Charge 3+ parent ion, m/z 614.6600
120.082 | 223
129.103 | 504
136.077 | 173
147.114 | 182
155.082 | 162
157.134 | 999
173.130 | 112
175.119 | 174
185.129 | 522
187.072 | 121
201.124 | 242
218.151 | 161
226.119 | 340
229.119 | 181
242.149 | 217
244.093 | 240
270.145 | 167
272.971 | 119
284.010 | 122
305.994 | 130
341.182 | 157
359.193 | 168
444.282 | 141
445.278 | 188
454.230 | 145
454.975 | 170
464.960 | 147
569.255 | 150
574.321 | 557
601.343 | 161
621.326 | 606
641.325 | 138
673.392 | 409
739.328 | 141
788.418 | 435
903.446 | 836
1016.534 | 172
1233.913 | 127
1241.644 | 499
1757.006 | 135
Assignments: 157.134 [a2], 903.446 [y8], 621.326 [y12^2+], 574.321 [y5], 185.129 [b2], 129.103 [y1-H2O], 1241.644 [y12], 788.418 [y7], 673.392 [y6], 226.119 [int. PGA], 201.124 [y2-NH3], 244.093 [int. EN], 242.149 [int. GAL], 445.278 [y4], 147.114 [y1], 229.119 [int. LD], 1016.534 [y9], 359.193 [b4], 155.082 [int. PG], 218.151 [y2], 341.182 [b4-H2O], 569.255 [int. PGALDD], 454.230 [int. PGALD]
Best candidate: ALSSLQ(deam)PGALDDVENLAK [fairly high]; ALSSLQPGALDDVENLAK via the M+1 peak [very low]
PTMs: deamidation on Q6
Mass error: +8.9 ppm
Share of listed intensity explained: 76%
Cleavages seen: 11 of 17
Protein match: Chondroadherin (CHAD, O15335)
Protein's organism: Homo sapiens
Residues whose order the peaks leave open: A1-L2, L5-Q6, P7-A9, N15-L16

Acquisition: Derived from Homo sapiens. Tandem mass spectra were obtained by HCD.